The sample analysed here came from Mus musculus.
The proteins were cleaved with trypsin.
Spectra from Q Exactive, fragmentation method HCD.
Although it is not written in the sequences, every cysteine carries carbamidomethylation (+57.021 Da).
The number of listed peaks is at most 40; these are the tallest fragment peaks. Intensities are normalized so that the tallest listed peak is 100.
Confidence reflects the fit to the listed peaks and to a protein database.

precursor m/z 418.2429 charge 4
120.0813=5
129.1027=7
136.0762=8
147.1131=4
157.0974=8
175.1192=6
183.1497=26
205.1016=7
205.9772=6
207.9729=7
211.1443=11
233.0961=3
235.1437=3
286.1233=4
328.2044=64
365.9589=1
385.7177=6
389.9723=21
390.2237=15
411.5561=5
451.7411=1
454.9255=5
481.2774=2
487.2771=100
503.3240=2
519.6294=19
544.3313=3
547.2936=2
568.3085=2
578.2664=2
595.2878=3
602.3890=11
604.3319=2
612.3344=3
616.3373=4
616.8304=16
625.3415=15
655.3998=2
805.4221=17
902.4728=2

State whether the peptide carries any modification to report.
Nope.

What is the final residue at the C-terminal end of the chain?
Arginine, symbol R.

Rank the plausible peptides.
1. LPPLPPREDGPRVAR, probability 99%

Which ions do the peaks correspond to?
y1 at 175.1192 | a2 at 183.1497 | b2 at 211.1443 | y6^2+ at 328.2044 | y7^2+ at 385.7177 | y14^4+ at 389.9723 | y14^4+ isotope at 390.2237 | y12^3+ at 454.9255 | y13^3+ at 487.2771 | y14^3+ at 519.6294 | y10-NH3^2+ at 568.3085 | internal-PPRED at 595.2878 | y11-H2O^2+ at 616.3373 | y11-NH3^2+ at 616.8304 | y11^2+ at 625.3415 | y6 at 655.3998